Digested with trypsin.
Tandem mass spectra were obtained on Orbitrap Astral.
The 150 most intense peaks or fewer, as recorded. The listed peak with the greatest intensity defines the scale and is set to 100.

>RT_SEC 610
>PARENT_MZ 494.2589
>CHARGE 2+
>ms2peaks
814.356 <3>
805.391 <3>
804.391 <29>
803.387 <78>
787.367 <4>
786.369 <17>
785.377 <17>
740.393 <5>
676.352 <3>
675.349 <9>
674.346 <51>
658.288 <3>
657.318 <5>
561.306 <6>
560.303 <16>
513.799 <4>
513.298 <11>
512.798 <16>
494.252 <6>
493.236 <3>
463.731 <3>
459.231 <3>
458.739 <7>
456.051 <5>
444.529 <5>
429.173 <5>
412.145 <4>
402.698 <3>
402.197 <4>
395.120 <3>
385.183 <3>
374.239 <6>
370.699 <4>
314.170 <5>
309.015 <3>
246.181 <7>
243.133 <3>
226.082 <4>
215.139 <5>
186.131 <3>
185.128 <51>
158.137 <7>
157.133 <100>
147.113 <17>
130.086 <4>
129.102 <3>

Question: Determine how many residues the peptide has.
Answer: It contains 9 residues.

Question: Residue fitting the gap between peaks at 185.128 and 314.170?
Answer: Gap of 129.042 observed, consistent with residue mass 129.043 for glutamate (E).

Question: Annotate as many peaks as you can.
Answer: y1 +K at 147.11; y2 +V at 246.18; y3 +Q at 374.24; y5 +GE at 560.30; y6 +N at 674.35; y7 +E at 803.39; y7²⁺ at 402.20; y8²⁺ +L at 458.74; b2 +AL at 185.13; b3 +E at 314.17; y1-H2O at 129.10; y1-NH3 at 130.09; y6-NH3 at 657.32; y7-H2O at 785.38; y7-NH3 at 786.37; a2 at 157.13; internal LE-CO at 215.14; internal LE at 243.13; internal NGEQ at 429.17; a2 iso1 at 158.14; b2 iso1 at 186.13; y7²⁺ iso1 at 402.70; y5 iso1 at 561.31; y6 iso1 at 675.35; y6 iso2 at 676.35; y7-NH3 iso1 at 787.37; y7 iso1 at 804.39; y7 iso2 at 805.39

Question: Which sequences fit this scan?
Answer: ALENGEQVK
Posterior probability: 0.99
Other possibilities: none close

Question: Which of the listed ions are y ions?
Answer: y1, y2, y3, y5, y6, y7 and y8.

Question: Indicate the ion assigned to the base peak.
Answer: m/z 157.133 represents a2, namely the first 2 residues (AL), charge 1+, minus CO.

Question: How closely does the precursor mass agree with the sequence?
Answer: The computed m/z is 494.2589; the error is therefore 0.0 ppm.

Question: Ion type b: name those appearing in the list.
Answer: b2 and b3.